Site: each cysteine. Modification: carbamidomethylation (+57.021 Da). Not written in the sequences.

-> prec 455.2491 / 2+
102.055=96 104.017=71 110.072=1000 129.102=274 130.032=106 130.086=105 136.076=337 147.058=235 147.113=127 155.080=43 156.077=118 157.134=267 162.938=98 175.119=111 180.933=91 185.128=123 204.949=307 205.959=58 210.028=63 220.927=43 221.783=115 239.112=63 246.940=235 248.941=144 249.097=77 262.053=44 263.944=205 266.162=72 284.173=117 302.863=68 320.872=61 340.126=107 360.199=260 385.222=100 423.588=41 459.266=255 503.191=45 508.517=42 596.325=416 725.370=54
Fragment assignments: 175.119 [y1], 360.199 [y4], 459.266 [y5], 596.325 [y6], 725.370 [y7], 185.128 [b2], 157.134 [a2], 102.055 [E immonium], 110.072 [H immonium]
Proposed peptides:
* ALEHVGAGR (prob. 0.99)
Modified residues: none
Measured neutral mass: 908.484 Da
Residues whose order the peaks leave open: A1-L2, G6-G8

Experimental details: Proteins were proteolysed with trypsin. Acquisition instrument: Orbitrap Fusion. Multiply charged fragments may be listed at their singly charged m/z, since the data were charge-deconvoluted.